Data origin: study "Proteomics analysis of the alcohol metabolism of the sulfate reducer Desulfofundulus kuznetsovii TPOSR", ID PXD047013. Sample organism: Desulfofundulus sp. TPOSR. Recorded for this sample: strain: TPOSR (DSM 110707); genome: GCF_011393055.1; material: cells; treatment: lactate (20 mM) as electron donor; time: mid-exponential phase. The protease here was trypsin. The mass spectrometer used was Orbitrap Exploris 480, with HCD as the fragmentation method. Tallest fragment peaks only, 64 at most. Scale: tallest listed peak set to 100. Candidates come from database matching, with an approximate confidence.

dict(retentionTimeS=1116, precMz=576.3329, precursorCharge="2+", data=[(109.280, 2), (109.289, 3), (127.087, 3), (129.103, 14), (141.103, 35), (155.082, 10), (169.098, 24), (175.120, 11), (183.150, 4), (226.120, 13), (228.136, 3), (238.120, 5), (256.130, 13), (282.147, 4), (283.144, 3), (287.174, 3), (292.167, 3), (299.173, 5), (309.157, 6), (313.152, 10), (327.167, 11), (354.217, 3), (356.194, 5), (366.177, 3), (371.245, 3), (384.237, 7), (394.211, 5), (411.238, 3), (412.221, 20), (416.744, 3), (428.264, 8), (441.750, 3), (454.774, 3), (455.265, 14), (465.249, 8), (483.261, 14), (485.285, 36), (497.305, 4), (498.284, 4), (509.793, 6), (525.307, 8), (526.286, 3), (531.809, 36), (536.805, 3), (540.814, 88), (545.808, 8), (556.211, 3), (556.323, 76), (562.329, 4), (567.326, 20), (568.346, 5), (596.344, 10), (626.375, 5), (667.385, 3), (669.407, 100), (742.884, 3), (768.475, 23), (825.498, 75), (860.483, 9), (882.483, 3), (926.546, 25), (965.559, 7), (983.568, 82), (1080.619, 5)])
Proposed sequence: APGTGVIAGGPVR, high, 99%
Modifications: none | Chemical formula: C50H86N16O15 | Mass error: +4.7 ppm | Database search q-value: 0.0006 | Measured neutral mass: 1150.651 Da | Cleavage: one end was not made by the enzyme
Ions assigned: 175.120 is y1; 371.245 is y3; 428.264 is y4; 485.285 is y5; 556.323 is y6; 669.407 is y7; 768.475 is y8; 825.498 is y9; 926.546 is y10; 983.568 is y11; 1080.619 is y12; 540.814 is y12^2; 169.098 is b2; 226.120 is b3; 327.167 is b4; 483.261 is b6; 596.344 is b7; 667.385 is b8; 354.217 is y3-17; 411.238 is y4-17; 454.774 is y10-18^2; 455.265 is y10-17^2; 965.559 is y11-18; 531.809 is y12-18^2; 309.157 is b4-18; 366.177 is b5-18; 465.249 is b6-18; 141.103 is a2; 299.173 is a4; 568.346 is a7; 567.326 is precursor-18^2; 127.087 is internal PG-28; 155.082 is internal PG; 238.120 is internal PGT-18; 256.130 is internal PGT; 283.144 is internal AGGP; 313.152 is internal PGTG; 412.221 is internal PGTGV; 525.307 is internal PGTGVI